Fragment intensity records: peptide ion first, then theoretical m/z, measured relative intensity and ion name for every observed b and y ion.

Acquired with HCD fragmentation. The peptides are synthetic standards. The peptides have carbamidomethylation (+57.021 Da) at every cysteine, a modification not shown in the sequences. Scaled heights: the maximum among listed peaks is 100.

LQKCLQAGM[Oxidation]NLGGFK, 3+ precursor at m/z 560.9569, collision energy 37
[
#1 147.113 <41.75> "y_1"
#2 242.150 <51.71> "b_2"
#3 294.181 <37.79> "y_2"
#4 351.203 <25.51> "y_3"
#5 370.245 <5.73> "b_3"
#6 408.224 <100.00> "y_4"
#7 521.308 <42.31> "y_5"
#8 530.276 <36.25> "b_4"
#9 635.351 <62.45> "y_6"
#10 643.360 <10.94> "b_5"
#11 720.360 <7.53> "y_13 2+"
#12 782.387 <10.76> "y_7"
#13 839.408 <37.52> "y_8"
#14 910.445 <40.72> "y_9"
#15 1151.588 <9.55> "y_11"
]

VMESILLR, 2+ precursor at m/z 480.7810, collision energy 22
[
#1 175.119 <3.16> "y_1"
#2 231.116 <33.06> "b_2"
#3 257.689 <0.13> "y_4 2+"
#4 288.203 <5.07> "y_2"
#5 360.159 <7.80> "b_3"
#6 365.727 <1.09> "y_6 2+"
#7 401.287 <10.44> "y_3"
#8 431.247 <10.46> "y_7 2+"
#9 447.191 <2.24> "b_4"
#10 514.371 <5.74> "y_4"
#11 560.275 <1.55> "b_5"
#12 601.403 <25.83> "y_5"
#13 673.359 <1.21> "b_6"
#14 730.446 <100.00> "y_6"
#15 786.443 <0.39> "b_7"
#16 861.486 <18.14> "y_7"
]

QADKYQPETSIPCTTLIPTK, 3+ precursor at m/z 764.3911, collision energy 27
[
#1 147.113 <3.51> "y_1"
#2 200.103 <2.65> "b_2"
#3 248.160 <2.89> "y_2"
#4 315.130 <1.49> "b_3"
#5 345.213 <42.94> "y_3"
#6 416.203 <0.72> "b_7 2+"
#7 443.225 <0.51> "b_4"
#8 458.297 <6.87> "y_4"
#9 480.725 <6.38> "b_8 2+"
#10 515.784 <90.04> "y_9 2+"
#11 531.249 <6.42> "b_9 2+"
#12 571.381 <2.08> "y_5"
#13 572.326 <3.68> "y_10 2+"
#14 574.765 <11.26> "b_10 2+"
#15 606.288 <2.75> "b_5"
#16 631.307 <2.24> "b_11 2+"
#17 672.429 <2.86> "y_6"
#18 734.347 <15.75> "b_6"
#19 773.477 <6.76> "y_7"
#20 779.413 <2.17> "y_14 2+"
#21 917.438 <1.21> "b_16 2+"
#22 933.507 <5.44> "y_8"
#23 960.442 <2.54> "b_8"
#24 1030.560 <100.00> "y_9"
#25 1061.490 <1.39> "b_9"
#26 1143.644 <2.13> "y_10"
#27 1148.522 <6.04> "b_10"
#28 1230.676 <2.93> "y_11"
#29 1261.606 <8.91> "b_11"
#30 1331.724 <3.13> "y_12"
#31 1557.819 <0.57> "y_14"
]

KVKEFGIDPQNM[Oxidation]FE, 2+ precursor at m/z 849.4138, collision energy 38
[
#1 148.060 <18.95> "y_1"
#2 228.171 <31.68> "b_2"
#3 295.129 <50.13> "y_2"
#4 356.266 <25.09> "b_3"
#5 442.164 <15.30> "y_3"
#6 459.258 <11.48> "b_8 2+"
#7 485.308 <17.12> "b_4"
#8 507.785 <3.03> "b_9 2+"
#9 556.207 <11.60> "y_4"
#10 571.814 <12.51> "b_10 2+"
#11 628.835 <12.92> "b_11 2+"
#12 632.377 <22.50> "b_5"
#13 689.398 <17.44> "b_6"
#14 702.353 <5.75> "b_12 2+"
#15 781.319 <25.02> "y_6"
#16 802.482 <43.85> "b_7"
#17 917.509 <100.00> "b_8"
#18 1014.562 <4.37> "b_9"
#19 1142.620 <14.68> "b_10"
#20 1256.663 <3.91> "b_11"
]

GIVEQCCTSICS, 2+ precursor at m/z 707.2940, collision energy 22
[
#1 106.050 <4.89> "y_1"
#2 171.113 <10.13> "b_2"
#3 266.081 <100.00> "y_2"
#4 270.181 <12.84> "b_3"
#5 379.165 <8.50> "y_3"
#6 399.224 <10.41> "b_4"
#7 527.282 <9.43> "b_5"
#8 887.306 <11.75> "y_7"
#9 948.391 <11.38> "b_8"
#10 1015.364 <9.25> "y_8"
#11 1035.423 <16.97> "b_9"
#12 1144.407 <10.49> "y_9"
#13 1148.507 <33.67> "b_10"
]

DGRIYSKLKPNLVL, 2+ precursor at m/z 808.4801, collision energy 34
[
#1 132.102 <4.35> "y_1"
#2 231.170 <3.29> "y_2"
#3 329.157 <14.84> "b_3"
#4 442.241 <5.71> "b_4"
#5 467.261 <3.15> "b_8 2+"
#6 531.309 <22.11> "b_9 2+"
#7 555.350 <21.69> "y_5"
#8 579.835 <9.48> "b_10 2+"
#9 587.863 <3.99> "y_10 2+"
#10 605.304 <8.61> "b_5"
#11 636.857 <19.15> "b_11 2+"
#12 683.445 <8.34> "y_6"
#13 692.336 <10.34> "b_6"
#14 693.399 <74.12> "b_12 2+"
#15 742.933 <80.76> "b_13 2+"
#16 750.967 <17.59> "y_13 2+"
#17 820.431 <23.83> "b_7"
#18 933.515 <23.14> "b_8"
#19 1061.610 <100.00> "b_9"
#20 1272.706 <3.92> "b_11"
]

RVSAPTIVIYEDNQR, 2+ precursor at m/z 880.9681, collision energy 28
[
#1 175.119 <19.57> "y_1"
#2 303.178 <6.79> "y_2"
#3 343.209 <8.13> "b_3"
#4 414.246 <9.78> "b_4"
#5 417.220 <100.00> "y_3"
#6 532.247 <23.82> "y_4"
#7 612.346 <6.25> "b_6"
#8 709.867 <4.73> "y_12 2+"
#9 725.430 <10.28> "b_7"
#10 824.353 <6.61> "y_6"
#11 824.499 <14.77> "b_8"
#12 937.583 <14.25> "b_9"
#13 1100.646 <7.64> "b_10"
#14 1229.689 <25.63> "b_11"
#15 1344.716 <90.28> "b_12"
#16 1347.690 <11.21> "y_11"
#17 1418.727 <7.03> "y_12"
#18 1505.759 <7.78> "y_13"
#19 1586.817 <12.59> "b_14"
#20 1604.828 <20.46> "y_14"
]

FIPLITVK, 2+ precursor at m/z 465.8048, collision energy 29
[
#1 147.113 <3.74> "y_1"
#2 246.181 <2.01> "y_2"
#3 261.160 <13.43> "b_2"
#4 335.729 <83.64> "y_6 2+"
#5 347.229 <9.59> "y_3"
#6 392.271 <0.31> "y_7 2+"
#7 460.313 <12.46> "y_4"
#8 573.397 <8.02> "y_5"
#9 670.450 <100.00> "y_6"
#10 783.534 <0.51> "y_7"
]

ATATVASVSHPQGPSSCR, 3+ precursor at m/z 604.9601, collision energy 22
[
#1 173.092 <24.07> "b_2"
#2 345.177 <20.30> "b_4"
#3 444.245 <14.61> "b_5"
#4 515.282 <4.54> "b_6"
#5 556.749 <7.61> "y_10 2+"
#6 606.283 <8.28> "y_11 2+"
#7 649.799 <32.86> "y_12 2+"
#8 685.318 <100.00> "y_13 2+"
#9 734.852 <31.52> "y_14 2+"
#10 785.376 <34.94> "y_15 2+"
#11 788.415 <3.81> "b_9"
#12 820.894 <38.06> "y_16 2+"
#13 888.399 <5.32> "y_8"
]

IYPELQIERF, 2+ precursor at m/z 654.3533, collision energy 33
[
#1 166.086 <12.87> "y_1"
#2 277.155 <8.60> "b_2"
#3 322.187 <5.59> "y_2"
#4 451.230 <7.97> "y_3"
#5 516.280 <72.95> "y_8 2+"
#6 564.314 <15.08> "y_4"
#7 597.811 <5.89> "y_9 2+"
#8 692.373 <26.05> "y_5"
#9 805.457 <55.37> "y_6"
#10 934.499 <28.32> "y_7"
#11 1031.552 <100.00> "y_8"
]

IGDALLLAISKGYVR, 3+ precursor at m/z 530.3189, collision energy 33
[
#1 171.113 <27.93> "b_2"
#2 175.119 <12.99> "y_1"
#3 274.187 <2.26> "y_2"
#4 286.140 <25.76> "b_3"
#5 311.687 <1.17> "y_5 2+"
#6 355.203 <3.88> "y_6 2+"
#7 357.177 <40.70> "b_4"
#8 411.745 <6.78> "y_7 2+"
#9 437.251 <3.72> "y_3"
#10 447.264 <20.45> "y_8 2+"
#11 470.261 <26.51> "b_5"
#12 494.272 <26.46> "y_4"
#13 503.806 <34.96> "y_9 2+"
#14 560.348 <39.36> "y_10 2+"
#15 583.345 <12.37> "b_6"
#16 616.890 <24.51> "y_11 2+"
#17 622.367 <16.27> "y_5"
#18 652.408 <23.50> "y_12 2+"
#19 696.429 <1.45> "b_7"
#20 709.399 <60.74> "y_6"
#21 709.922 <26.25> "y_13 2+"
#22 738.433 <100.00> "y_14 2+"
#23 767.466 <2.90> "b_8"
#24 822.483 <52.15> "y_7"
#25 893.520 <85.84> "y_8"
#26 1006.604 <65.23> "y_9"
#27 1119.688 <28.00> "y_10"
#28 1232.772 <1.58> "y_11"
]

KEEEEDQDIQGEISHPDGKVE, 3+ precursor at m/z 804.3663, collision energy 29
[
#1 148.060 <33.59> "y_1"
#2 247.129 <42.80> "y_2"
#3 258.145 <9.70> "b_2"
#4 387.187 <16.58> "b_3"
#5 391.196 <16.41> "y_7 2+"
#6 432.245 <14.50> "y_4"
#7 434.712 <9.15> "y_8 2+"
#8 491.254 <6.02> "y_9 2+"
#9 502.196 <17.88> "b_8 2+"
#10 516.230 <17.92> "b_4"
#11 547.272 <5.95> "y_5"
#12 584.286 <21.12> "y_11 2+"
#13 644.325 <100.00> "y_6"
#14 648.315 <10.74> "y_12 2+"
#15 651.278 <9.00> "b_11 2+"
#16 704.857 <8.09> "y_13 2+"
#17 760.300 <32.37> "b_6"
#18 762.370 <10.41> "y_14 2+"
#19 781.384 <12.82> "y_7"
#20 826.400 <7.82> "y_15 2+"
#21 868.416 <35.08> "y_8"
#22 884.387 <7.31> "b_15 2+"
#23 888.358 <21.22> "b_7"
#24 981.500 <16.03> "y_9"
#25 990.427 <11.88> "b_17 2+"
#26 1003.385 <98.88> "b_8"
#27 1077.477 <10.20> "y_19 2+"
#28 1082.985 <27.20> "b_19 2+"
#29 1110.543 <8.45> "y_10"
#30 1116.469 <37.70> "b_9"
#31 1141.998 <8.37> "y_20 2+"
#32 1167.564 <41.94> "y_11"
#33 1244.528 <11.41> "b_10"
#34 1295.623 <9.74> "y_12"
]

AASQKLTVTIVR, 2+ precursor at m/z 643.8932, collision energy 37
[
#1 143.081 <21.03> "b_2"
#2 175.119 <53.03> "y_1"
#3 230.114 <7.42> "b_3"
#4 274.187 <7.24> "y_2"
#5 358.172 <5.71> "b_4"
#6 387.271 <4.96> "y_3"
#7 465.311 <9.21> "y_8 2+"
#8 488.319 <17.18> "y_4"
#9 587.388 <17.88> "y_5"
#10 599.351 <6.70> "b_6"
#11 688.435 <81.15> "y_6"
#12 801.519 <100.00> "y_7"
#13 929.614 <43.97> "y_8"
#14 1057.673 <7.21> "y_9"
#15 1144.705 <5.18> "y_10"
]